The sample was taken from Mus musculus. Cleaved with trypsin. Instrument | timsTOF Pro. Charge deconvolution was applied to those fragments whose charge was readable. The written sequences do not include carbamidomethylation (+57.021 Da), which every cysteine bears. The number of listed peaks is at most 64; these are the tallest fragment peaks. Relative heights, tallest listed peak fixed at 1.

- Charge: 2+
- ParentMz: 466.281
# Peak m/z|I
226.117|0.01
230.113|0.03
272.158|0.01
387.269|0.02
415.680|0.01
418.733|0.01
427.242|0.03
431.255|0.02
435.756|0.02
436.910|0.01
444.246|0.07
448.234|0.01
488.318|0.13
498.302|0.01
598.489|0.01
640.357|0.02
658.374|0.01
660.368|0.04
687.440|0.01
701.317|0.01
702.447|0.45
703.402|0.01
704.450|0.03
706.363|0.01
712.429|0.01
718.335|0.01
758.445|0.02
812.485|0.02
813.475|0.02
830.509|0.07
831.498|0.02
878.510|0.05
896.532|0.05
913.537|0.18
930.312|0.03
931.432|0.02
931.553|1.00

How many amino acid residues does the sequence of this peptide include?
A total of 7 residues.

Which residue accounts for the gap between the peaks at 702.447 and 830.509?
Here the gap is 128.062, a match for glutamine (Q) with its residue mass of 128.059.

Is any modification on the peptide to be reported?
Yes. What should be reported: hydroxyisobutyrylation on K3.

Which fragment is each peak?
230.113 b2 | 387.269 y3 | 444.246 b3 | 488.318 y4 | 658.374 b5 | 702.447 y5 | 813.475 y6-NH3 | 830.509 y6 | 931.553 precursor

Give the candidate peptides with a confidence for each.
TQK[hydroxyisobutyryl]TIVR (90%)

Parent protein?
Cordon-bleu protein-like 1 (Cobll1, Q3UMF0), residues 200 to 206.

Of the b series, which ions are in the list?
b2, b3 and b5.

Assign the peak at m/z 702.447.
The annotation at m/z 702.447 is y5, which stands for the last 5 residues (KTIVR), charge 1+.

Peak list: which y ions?
y3, y4, y5 and y6.